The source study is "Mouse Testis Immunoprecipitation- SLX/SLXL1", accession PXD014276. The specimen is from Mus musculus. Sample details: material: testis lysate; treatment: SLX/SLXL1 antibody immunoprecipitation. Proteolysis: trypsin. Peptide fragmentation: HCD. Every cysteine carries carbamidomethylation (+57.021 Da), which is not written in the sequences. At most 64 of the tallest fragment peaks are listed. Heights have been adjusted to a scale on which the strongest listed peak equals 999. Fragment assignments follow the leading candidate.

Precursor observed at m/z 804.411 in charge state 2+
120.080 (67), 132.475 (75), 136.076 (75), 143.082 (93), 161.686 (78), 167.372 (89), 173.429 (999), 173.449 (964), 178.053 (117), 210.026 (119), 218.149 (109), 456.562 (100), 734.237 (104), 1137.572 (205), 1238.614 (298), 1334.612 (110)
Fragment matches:
y_2	218.149
y_10	1137.572
y_11	1238.614
b_2	143.082
Top hit: AAVQTTCDLMSLVAK
Match confidence: 0.90
PTMs: only the fixed ones
Elemental formula: C67H118N18O23S2
Calculated monoisotopic mass: 1606.8059 Da
Bond coverage: 4 of 14
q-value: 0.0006
Protein: Phosphorylase b kinase regulatory subunit alpha, skeletal muscle isoform (Phka1, P18826)
Protein positions: 692-706
Residues whose order the peaks leave open: V3-Q4, T6-V13, A14-K15